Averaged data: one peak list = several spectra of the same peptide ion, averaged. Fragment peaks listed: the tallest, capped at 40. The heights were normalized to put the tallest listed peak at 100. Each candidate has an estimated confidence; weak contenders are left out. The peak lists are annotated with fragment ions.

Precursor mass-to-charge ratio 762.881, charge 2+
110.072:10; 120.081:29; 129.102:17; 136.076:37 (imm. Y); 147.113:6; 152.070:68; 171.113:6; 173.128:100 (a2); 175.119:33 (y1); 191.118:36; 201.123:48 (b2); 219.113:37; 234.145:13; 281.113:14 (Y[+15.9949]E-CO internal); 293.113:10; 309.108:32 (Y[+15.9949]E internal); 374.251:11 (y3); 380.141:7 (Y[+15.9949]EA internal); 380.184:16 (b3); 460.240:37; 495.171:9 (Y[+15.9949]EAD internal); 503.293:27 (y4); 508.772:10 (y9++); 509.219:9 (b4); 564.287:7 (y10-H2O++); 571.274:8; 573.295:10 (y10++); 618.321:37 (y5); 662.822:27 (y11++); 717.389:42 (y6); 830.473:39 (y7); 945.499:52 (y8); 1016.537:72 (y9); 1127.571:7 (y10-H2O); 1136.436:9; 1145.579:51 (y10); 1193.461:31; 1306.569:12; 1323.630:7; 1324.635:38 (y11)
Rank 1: SLY[+15.9949]EADLVDEAKR
Match confidence: near certain, 99%
Theoretical neutral mass: 1523.7468 Da
Protein: Phosphoglycerate kinase (pgk, P0A799)
Protein positions: 232-244
Stretches of unproven order: S1-L2, A11-K12

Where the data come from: The sample derives from Escherichia coli. Note that fragmentation was by HCD.